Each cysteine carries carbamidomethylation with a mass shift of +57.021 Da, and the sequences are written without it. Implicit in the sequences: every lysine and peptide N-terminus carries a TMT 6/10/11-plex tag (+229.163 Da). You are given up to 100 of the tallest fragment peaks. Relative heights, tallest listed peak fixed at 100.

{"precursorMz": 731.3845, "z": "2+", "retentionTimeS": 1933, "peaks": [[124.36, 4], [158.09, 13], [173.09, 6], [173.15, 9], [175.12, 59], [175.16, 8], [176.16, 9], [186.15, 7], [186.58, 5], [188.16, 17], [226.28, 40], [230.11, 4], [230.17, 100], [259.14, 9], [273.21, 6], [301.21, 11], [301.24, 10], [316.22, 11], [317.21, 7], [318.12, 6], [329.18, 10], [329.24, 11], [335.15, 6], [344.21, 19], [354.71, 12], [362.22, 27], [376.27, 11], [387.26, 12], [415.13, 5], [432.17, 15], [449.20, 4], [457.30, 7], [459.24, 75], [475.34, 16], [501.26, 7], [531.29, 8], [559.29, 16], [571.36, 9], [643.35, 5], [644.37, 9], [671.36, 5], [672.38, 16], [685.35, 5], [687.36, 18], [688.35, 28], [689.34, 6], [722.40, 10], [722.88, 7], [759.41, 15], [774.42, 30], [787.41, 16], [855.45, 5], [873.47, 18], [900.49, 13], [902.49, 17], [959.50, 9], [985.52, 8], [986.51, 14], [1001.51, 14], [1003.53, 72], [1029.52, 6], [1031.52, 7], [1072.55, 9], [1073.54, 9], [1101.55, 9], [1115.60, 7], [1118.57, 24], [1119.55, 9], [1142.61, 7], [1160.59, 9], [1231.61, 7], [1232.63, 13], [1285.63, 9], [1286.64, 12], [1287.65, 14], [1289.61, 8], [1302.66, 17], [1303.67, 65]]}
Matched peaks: 230.17 [whole tag], 459.24 [b2+], 1003.53 [y8+], 175.12 [y1+], 774.42 [y6+], 688.35 [b4+], 1118.57 [y9+], 344.21 [b1+], 902.49 [y7+], 787.41 [b5+], 432.17 [y3-NH3+], 1287.65 [b9+], 986.51 [y8-NH3+], 900.49 [b6+], 158.09 [y1-NH3+], 316.22 [a1+], 329.18 [TQV internal], 1101.55 [y9-NH3+], 985.52 [y8-H2O+], 722.88 [p-NH3++], 318.12 [y2-NH3+], 335.15 [y2+], 449.20 [y3+]
Peptide matches:
* NN(deam)TQVLINCR (prob. 99%)
Mods: deamidation on N2; Monoisotopic mass: 1460.7609 Da; Mass error: -4.4 ppm; Explained intensity: 48%; Backbone bonds with an ion: 9 of 9; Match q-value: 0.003; Protein: Small nuclear ribonucleoprotein Sm D2 (SNRPD2, P62316); Location: 38-47; Species: Homo sapiens; Precursor neutral mass: 1460.754 Da; Stretches of unproven order: none

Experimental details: The biological source of the sample is Homo sapiens. The sample: strain: SaOS-2; material: osteosarcoma cells; tmt mix: MST4 overexpression and empty vector control, three replicates each. Proteolysis was carried out with trypsin. Recorded with HCD fragmentation (instrument: Orbitrap Fusion).